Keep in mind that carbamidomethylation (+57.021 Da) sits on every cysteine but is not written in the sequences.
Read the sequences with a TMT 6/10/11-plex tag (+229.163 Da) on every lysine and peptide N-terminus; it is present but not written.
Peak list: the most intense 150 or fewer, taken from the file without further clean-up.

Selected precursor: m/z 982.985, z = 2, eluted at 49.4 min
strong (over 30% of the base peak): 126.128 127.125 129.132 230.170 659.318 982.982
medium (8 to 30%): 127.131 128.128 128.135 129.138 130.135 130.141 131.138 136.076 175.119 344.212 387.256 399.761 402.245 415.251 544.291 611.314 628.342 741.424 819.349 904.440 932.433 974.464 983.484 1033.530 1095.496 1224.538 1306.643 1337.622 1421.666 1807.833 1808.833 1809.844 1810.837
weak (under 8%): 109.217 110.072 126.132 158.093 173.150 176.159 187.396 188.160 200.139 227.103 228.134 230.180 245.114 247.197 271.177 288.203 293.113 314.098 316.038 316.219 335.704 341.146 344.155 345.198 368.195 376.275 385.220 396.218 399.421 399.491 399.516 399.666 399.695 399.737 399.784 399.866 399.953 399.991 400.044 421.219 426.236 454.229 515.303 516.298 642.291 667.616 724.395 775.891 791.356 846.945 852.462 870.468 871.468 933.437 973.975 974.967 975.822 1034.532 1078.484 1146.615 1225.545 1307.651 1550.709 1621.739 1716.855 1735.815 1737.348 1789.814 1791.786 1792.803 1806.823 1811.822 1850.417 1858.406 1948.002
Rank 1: NAEDCLYELPENIR 99%
PTMs: only the fixed ones
Elemental formula: C81[13C]4H134N21[15N]O29S
Theoretical neutral mass: 1963.9512 Da
Explained intensity: 83%
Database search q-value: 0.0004
Protein match: Similar to human chromosome 9 open reading frame 78 (C3h9orf78, D3ZKZ0)
Protein's organism: Rattus norvegicus
Residues the ladder does not order: P10-E11
Identified fragments: 175.119 is y1; 288.203 is y2; 402.245 is y3; 628.342 is y5; 741.424 is y6; 870.468 is y7; 1033.530 is y8; 1146.615 is y9; 1306.643 is y10; 1421.666 is y11; 1550.709 is y12; 1621.739 is y13; 344.212 is b1; 415.251 is b2; 544.291 is b3; 659.318 is b4; 819.349 is b5; 932.433 is b6; 1095.496 is b7; 1224.538 is b8; 1337.622 is b9; 158.093 is y1-NH3; 271.177 is y2-NH3; 385.220 is y3-NH3; 611.314 is y5-NH3; 724.395 is y6-NH3; 852.462 is y7-H2O; 642.291 is b4-NH3; 316.219 is a1; 387.256 is a2; 516.298 is a3; 791.356 is a5; 904.440 is a6; 973.975 is p-H2O^2; 974.464 is p-NH3^2; 982.982 is p^2; 200.139 is NI-CO internal; 227.103 is PE internal; 228.134 is NI internal; 293.113 is YE internal; 341.146 is PEN internal; 454.229 is LPEN internal; 136.076 is imm. Y; 230.170 is cleaved tag; 126.128 is reporter; 126.132 is reporter; 127.125 is reporter; 127.131 is reporter; 128.128 is reporter; 128.135 is reporter; 129.132 is reporter; 129.138 is reporter; 130.135 is reporter; 130.141 is reporter; 131.138 is reporter; 871.468 is y7+i; 933.437 is b6+i; 974.967 is p-NH3^2+i; 983.484 is p^2+i; 1034.532 is y8+i; 1225.545 is b8+i; 1307.651 is y10+i

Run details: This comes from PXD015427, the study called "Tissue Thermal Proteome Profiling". The sample material stems from Rattus norvegicus. Peptides were generated by digestion with trypsin. For these measurements the instrument was Q Exactive and fragmentation was done by HCD.